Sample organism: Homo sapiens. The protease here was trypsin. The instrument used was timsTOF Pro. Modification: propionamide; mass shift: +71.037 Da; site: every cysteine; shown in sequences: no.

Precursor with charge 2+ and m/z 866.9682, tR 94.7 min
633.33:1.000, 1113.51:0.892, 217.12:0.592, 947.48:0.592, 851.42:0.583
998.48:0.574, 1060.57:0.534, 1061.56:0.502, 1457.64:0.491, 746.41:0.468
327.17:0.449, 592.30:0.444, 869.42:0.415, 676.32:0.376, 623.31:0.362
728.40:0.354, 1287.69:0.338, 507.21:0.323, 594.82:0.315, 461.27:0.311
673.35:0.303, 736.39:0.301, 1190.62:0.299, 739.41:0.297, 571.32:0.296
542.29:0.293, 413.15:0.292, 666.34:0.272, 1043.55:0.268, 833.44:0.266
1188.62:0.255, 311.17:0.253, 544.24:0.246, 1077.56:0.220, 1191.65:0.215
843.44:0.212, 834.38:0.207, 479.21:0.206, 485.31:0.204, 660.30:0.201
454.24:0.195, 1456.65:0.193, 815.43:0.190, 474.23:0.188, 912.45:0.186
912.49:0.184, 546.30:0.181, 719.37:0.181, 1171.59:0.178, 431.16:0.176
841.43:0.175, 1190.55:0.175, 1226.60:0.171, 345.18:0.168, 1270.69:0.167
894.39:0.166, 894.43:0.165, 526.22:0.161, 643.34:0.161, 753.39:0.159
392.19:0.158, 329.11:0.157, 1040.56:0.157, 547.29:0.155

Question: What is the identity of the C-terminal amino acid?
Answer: T = threonine.

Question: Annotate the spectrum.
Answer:
* 217.12 = y2
* 345.18 = y3
* 673.35 = y6
* 546.30 = b5
* 633.33 = b6
* 746.41 = b7
* 833.44 = b8
* 947.48 = b9
* 1060.57 = b10
* 1188.62 = b11
* 1287.69 = b12
* 327.17 = y3-H2O
* 728.40 = b7-H2O
* 815.43 = b8-H2O
* 1043.55 = b10-NH3
* 1171.59 = b11-NH3
* 1270.69 = b12-NH3

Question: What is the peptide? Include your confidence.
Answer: LLDFGSLSNLQVTQPT
Conf.: confident, 99%
Runners-up: nothing close

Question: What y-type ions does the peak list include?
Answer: y2, y3 and y6.